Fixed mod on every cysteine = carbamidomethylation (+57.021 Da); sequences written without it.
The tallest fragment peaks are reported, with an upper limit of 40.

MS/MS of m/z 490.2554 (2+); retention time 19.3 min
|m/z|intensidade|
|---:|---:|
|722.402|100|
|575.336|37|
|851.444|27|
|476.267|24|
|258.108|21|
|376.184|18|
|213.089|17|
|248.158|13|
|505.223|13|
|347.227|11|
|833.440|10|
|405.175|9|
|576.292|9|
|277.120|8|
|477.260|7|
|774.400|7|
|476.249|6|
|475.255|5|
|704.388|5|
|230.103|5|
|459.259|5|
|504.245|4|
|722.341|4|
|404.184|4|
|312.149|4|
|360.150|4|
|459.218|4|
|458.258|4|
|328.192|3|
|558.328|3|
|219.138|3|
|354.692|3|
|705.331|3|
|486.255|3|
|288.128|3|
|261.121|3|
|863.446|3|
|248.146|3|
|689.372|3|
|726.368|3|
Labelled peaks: 248.16 -> y2 +TK, 575.34 -> y5 +DVI, 722.40 -> y6 +F, 851.44 -> y7 +E, 258.11 -> b2 +QE, 405.18 -> b3 +F, 704.39 -> y6-H2O, 833.44 -> y7-H2O, 475.26 -> int FDVI
Top hit: QEFDVITK [about even, 60%] / QEFVDITK [less likely, 30%]
The peaks leave doubt about the order of one residue pair.
Precursor neutral mass: 978.496 Da

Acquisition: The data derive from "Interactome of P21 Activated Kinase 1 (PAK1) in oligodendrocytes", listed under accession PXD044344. organism=Rattus norvegicus. RIPA lysates of primary rat oligodendrocytes (4 days in vitro); anti-PAK1 immunoprecipitation on protein A/G magnetic beads; short SDS-PAGE, in-gel trypsin digestion, C18 StageTips; nanoElute C18 (Aurora 25 cm) on timsTOF Pro, DDA-PASEF. Conditions of this sample: material: primary oligodendrocyte culture cells; treatment: anti-PAK1 immunoprecipitation; time: 4 days in vitro; extract: PAK1 immunoprecipitate, in-gel trypsin digest. Proteins were subjected to digestion with trypsin. Acquired on timsTOF Pro.